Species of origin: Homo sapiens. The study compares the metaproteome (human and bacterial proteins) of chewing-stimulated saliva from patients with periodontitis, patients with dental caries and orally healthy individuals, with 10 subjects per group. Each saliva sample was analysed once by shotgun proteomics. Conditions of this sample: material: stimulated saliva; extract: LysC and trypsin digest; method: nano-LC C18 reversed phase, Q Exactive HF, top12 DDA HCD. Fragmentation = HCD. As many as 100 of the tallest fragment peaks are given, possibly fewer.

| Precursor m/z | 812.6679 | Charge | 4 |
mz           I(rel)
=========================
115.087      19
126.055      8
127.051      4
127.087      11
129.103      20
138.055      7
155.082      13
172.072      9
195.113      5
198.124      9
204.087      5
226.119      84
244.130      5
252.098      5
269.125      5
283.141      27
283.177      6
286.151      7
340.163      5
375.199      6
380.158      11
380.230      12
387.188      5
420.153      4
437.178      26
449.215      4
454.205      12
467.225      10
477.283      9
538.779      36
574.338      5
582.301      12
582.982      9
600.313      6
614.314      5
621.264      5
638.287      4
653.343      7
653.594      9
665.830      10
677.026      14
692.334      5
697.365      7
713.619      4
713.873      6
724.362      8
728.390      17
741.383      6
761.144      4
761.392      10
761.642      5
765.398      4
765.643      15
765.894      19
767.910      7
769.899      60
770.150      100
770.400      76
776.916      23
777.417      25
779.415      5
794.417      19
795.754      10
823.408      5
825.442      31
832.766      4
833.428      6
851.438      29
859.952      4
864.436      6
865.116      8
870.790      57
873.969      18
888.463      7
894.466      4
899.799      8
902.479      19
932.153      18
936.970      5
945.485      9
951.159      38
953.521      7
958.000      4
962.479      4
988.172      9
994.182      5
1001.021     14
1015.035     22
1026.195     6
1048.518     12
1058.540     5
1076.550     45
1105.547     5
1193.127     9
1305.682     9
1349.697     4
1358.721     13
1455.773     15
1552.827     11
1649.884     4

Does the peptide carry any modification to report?
No reportable modification.

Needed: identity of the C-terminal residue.
It is lysine (K).

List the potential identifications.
{"GNPQGPSPQGGNKPQGPPPPPGKPQGPPPQGGNK": "very strong"}

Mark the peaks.
int GP-28 = 127.087; y1-18 = 129.103; int GP = 155.082; b2 = 172.072; int PP = 195.113; int PQ-28 = 198.124; int PQ = 226.119; y2-17 = 244.130; b3-17 = 252.098; b3 = 269.125; int PQG = 283.141; int PGK = 283.177; int NPQ = 340.163; y4 = 375.199; b4-17 = 380.158; int PPGK = 380.230; b5-17 = 437.178; b5 = 454.205; int PQGPS = 467.225; int PPPGK = 477.283; y11(2+) = 538.779; int PPPPGK = 574.338; int PQGGNK = 582.301; y18(3+) = 582.982; y6 = 600.313; b7-17 = 621.264; b7 = 638.287; y21(3+) = 677.026; y7 = 697.365; y15(2+) = 728.390; y32(4+) = 769.899; y32(4+) 13C = 770.150; y32(4+) 13C2 = 770.400; y16(2+) = 776.916; y16(2+) 13C = 777.417; y8 = 794.417; y25(3+) = 795.754; y17(2+) = 825.442; y9 = 851.438; y27(3+) = 870.790; y18(2+) = 873.969; y28(3+) = 899.799; y19(2+) = 902.479; y29(3+) = 932.153; y30(3+) = 951.159; y20-17(2+) = 958.000; y10-17 = 962.479; y21(2+) = 1015.035; y32(3+) = 1026.195; y11 = 1076.550; y25(2+) = 1193.127; y27(2+) = 1305.682; y14 = 1358.721; y15 = 1455.773; y16 = 1552.827; y17 = 1649.884